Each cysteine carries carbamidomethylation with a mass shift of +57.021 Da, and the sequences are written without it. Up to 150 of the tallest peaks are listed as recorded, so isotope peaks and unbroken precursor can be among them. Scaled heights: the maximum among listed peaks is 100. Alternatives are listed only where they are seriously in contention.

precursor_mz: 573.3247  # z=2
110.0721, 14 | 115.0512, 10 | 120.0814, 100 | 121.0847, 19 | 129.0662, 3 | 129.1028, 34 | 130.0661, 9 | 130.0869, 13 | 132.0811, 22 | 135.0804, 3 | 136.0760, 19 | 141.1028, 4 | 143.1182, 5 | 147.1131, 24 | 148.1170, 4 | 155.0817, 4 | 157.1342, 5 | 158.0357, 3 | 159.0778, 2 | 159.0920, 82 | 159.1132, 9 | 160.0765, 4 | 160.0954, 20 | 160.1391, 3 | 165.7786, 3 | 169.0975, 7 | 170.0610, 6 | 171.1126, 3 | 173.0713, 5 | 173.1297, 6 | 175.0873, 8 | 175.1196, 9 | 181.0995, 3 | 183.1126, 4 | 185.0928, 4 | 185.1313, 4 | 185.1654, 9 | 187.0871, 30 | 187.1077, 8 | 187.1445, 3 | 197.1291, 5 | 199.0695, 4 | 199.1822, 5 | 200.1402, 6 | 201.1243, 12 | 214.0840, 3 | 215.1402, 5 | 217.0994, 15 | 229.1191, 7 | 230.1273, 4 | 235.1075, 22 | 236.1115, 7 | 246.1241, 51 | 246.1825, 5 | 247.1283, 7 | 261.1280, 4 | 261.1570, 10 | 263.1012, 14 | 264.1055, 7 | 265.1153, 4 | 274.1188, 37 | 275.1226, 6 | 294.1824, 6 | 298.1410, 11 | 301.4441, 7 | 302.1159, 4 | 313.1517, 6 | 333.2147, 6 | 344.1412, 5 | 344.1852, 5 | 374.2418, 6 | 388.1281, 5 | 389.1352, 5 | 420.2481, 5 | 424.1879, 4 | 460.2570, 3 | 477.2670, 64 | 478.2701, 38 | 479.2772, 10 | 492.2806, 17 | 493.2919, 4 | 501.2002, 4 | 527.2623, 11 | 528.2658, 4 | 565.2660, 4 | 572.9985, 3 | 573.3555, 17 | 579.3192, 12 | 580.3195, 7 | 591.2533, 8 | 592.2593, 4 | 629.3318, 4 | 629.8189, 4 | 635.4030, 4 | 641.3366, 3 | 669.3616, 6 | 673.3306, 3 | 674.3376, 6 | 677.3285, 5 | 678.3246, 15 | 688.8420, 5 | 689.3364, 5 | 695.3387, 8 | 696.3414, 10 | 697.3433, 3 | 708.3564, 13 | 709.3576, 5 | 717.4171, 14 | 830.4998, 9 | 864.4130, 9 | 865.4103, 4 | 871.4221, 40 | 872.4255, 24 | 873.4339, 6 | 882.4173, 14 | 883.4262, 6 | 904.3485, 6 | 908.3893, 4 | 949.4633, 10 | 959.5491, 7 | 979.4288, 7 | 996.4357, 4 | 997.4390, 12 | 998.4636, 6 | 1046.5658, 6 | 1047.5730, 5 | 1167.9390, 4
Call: VSEITELINK - very likely, 90%
Modified residues: none; Theoretical neutral mass: 1144.6340 Da; Bond coverage: 7 of 9; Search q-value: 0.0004; Taxon: Danio rerio; Order not shown by the fragments: T5-L7
Interpreted peaks: 147.11: y1 +K | 261.16: y2 +N | 374.24: y3 +I | 717.42: y6 +TEL | 830.50: y7 +I | 959.55: y8 +E | 1046.57: y9 +S | 187.11: b2 +VS | 129.10: y1-H2O | 130.09: y1-NH3 | 169.10: b2-H2O | 298.14: b3-H2O | 159.11: a2 | 148.12: y1 13C | 1047.57: y9 13C

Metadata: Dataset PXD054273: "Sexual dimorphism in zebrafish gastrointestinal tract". The sample material stems from Danio rerio. The sample: material: gastrointestinal tract. The proteins underwent trypsin digestion. Fragmentation was carried out by HCD, with Q Exactive HF as the instrument.